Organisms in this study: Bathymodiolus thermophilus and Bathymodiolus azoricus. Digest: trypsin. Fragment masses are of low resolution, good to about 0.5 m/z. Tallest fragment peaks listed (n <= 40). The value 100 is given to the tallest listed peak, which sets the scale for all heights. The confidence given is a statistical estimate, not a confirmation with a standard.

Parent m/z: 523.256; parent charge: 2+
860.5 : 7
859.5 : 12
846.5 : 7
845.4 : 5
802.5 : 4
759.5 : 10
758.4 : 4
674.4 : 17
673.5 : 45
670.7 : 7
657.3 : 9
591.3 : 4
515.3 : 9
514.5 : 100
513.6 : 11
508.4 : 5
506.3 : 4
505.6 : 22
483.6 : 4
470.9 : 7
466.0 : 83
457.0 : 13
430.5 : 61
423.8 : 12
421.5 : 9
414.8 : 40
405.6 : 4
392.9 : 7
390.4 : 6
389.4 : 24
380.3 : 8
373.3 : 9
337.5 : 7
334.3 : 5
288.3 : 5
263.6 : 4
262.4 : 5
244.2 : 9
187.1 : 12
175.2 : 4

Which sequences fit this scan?
DAGEFHTLR (confidence 0.99)

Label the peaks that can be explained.
y1 175.2, b2 187.1, b3 244.2, y2 288.3, y5^2 337.5, b4 373.3, y3 389.4, y3 iso1 390.4, y7-H2O^2 421.5, y7^2 430.5, y8-H2O^2 457.0, y8^2 466.0, y4-H2O 508.4, parent-H2O^2 514.5, b6 657.3, y5 673.5, y5 iso1 674.4, b7 758.4, y6 802.5, y7 859.5, y7 iso1 860.5

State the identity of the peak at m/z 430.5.
m/z 430.5 is labelled y7^2, which refers to the last 7 residues (GEFHTLR), charge 2+.

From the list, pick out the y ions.
y1, y2, y3, y5, y6, y7 and y8.